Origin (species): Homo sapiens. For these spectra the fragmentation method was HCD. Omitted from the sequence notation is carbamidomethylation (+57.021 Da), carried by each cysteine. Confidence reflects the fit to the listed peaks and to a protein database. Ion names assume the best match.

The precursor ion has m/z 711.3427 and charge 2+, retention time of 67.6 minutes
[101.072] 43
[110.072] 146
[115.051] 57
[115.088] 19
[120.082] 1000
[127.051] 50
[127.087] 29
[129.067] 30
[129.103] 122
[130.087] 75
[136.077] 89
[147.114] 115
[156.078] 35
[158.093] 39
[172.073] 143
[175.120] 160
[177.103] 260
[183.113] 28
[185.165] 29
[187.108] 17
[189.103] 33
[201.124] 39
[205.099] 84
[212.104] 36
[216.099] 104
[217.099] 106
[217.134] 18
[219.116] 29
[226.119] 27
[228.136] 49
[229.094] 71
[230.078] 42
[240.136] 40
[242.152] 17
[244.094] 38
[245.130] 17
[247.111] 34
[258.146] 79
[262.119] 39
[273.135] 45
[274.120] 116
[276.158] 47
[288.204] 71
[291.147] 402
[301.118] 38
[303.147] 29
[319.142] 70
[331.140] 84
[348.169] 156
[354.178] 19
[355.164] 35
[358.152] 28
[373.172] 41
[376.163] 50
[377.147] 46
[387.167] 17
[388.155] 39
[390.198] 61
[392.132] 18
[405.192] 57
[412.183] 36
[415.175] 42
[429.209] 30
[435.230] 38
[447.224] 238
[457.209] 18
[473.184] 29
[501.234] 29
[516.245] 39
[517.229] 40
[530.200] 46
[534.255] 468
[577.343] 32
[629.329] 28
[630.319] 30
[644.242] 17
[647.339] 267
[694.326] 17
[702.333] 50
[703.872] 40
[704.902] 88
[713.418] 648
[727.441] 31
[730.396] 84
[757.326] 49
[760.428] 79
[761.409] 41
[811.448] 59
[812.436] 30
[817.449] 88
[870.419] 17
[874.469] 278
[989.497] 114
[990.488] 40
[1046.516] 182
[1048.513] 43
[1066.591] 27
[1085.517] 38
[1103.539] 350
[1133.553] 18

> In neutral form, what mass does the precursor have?
Mass (neutral) 1420.671 Da, computed as (m/z − 1.00728) × 2.

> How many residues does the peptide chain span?
16 residues in total.

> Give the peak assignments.
115.051 -> b2, 120.082 -> immonium F, 129.103 -> y1-H2O, 130.087 -> y1-NH3, 147.114 -> y1, 172.073 -> GN internal, 177.103 -> GF-CO internal, 183.113 -> LS-H2O internal, 201.124 -> LS internal, 205.099 -> GF internal, 216.099 -> NE-CO internal, 228.136 -> GGL internal, 230.078 -> GGD internal, 244.094 -> NE internal, 258.146 -> y2-H2O, 262.119 -> b3, 276.158 -> y2, 291.147 -> a4, 301.118 -> GNE internal, 319.142 -> b4, 348.169 -> a5, 358.152 -> b5-H2O, 373.172 -> y3-NH3, 376.163 -> b5, 390.198 -> y3, 415.175 -> b6-H2O, 429.209 -> y4-H2O, 447.224 -> y4, 516.245 -> y5-H2O, 517.229 -> y5-NH3, 530.200 -> b7-H2O, 534.255 -> y5, 629.329 -> y6-H2O, 630.319 -> y6-NH3, 644.242 -> b9-H2O, 647.339 -> y6, 702.333 -> p-H2O++, 757.326 -> b10-H2O, 760.428 -> y7, 817.449 -> y8, 870.419 -> b11-H2O, 874.469 -> y9, 989.497 -> y10, 1046.516 -> y11, 1103.539 -> y12

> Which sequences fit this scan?
GGFGGGDGGLLSGNEK (99%)